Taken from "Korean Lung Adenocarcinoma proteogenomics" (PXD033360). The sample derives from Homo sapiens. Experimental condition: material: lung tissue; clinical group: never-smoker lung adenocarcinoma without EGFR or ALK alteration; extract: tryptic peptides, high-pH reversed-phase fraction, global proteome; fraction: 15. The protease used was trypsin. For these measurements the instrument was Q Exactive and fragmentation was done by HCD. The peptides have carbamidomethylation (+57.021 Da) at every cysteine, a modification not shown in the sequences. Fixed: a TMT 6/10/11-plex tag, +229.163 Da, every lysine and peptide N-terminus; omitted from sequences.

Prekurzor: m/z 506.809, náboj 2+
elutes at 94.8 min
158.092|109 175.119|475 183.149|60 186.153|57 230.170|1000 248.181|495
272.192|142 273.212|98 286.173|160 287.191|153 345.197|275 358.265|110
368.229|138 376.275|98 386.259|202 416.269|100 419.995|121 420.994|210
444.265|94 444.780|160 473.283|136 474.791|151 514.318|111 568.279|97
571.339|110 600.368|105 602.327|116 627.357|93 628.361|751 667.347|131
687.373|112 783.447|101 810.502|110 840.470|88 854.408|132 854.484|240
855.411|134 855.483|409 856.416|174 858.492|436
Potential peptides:
1) GVQGGPLR (prob. 99%)
Theoretical neutral mass: 1011.6028 Da
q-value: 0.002
Order not shown by the fragments: P6-L7
Peak annotations: 158.09: y(1)-17 | 175.12: y(1) | 230.17: tag ion | 287.19: b(1) | 358.27: a(2) | 368.23: y(3)-17 | 386.26: b(2) | 514.32: b(3) | 571.34: b(4) | 600.37: a(5) | 627.36: y(6) | 628.36: b(5)